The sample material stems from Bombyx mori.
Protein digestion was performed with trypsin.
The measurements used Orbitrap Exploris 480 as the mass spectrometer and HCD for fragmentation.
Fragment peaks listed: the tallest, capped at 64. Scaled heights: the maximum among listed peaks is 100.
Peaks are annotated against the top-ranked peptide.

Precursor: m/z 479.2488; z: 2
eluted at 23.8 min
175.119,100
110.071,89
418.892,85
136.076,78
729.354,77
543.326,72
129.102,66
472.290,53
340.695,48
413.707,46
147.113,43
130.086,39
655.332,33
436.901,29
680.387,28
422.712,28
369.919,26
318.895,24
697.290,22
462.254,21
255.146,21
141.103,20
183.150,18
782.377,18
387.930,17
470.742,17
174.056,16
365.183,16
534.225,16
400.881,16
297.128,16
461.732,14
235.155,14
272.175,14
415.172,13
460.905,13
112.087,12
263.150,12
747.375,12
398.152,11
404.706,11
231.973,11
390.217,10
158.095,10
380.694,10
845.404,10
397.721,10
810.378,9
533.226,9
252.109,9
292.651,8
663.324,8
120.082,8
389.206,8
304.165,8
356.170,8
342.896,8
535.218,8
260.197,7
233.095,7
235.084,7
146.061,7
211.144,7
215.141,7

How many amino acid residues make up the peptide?
8 amino acid residues.

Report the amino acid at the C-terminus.
R (arginine).

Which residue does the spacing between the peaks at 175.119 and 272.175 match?
Gap of 97.056 observed, consistent with residue mass 97.053 for proline (P).

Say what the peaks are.
y1 +R at 175.119; y2 +P at 272.175; y4 +TV at 472.290; y5 +A at 543.326; y6 +H at 680.387; y6(2+) at 340.695; y7(2+) +N at 397.721; b3 +YNH at 415.172; y1-NH3 at 158.095; y2-NH3 at 255.146; y7-NH3(2+) at 389.206; b3-NH3 at 398.152; precursor-NH3(2+) at 470.742; imm. H at 110.071; imm. R-NH3 at 112.087; imm. Y at 136.076

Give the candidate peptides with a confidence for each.
YNHATVPR, 0.98

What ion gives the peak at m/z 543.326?
m/z 543.326 is y5: the last 5 residues (ATVPR), charge 1+.

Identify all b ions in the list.
b3.

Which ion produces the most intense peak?
m/z 175.119 is labelled y1, which refers to the last residue (R), charge 1+.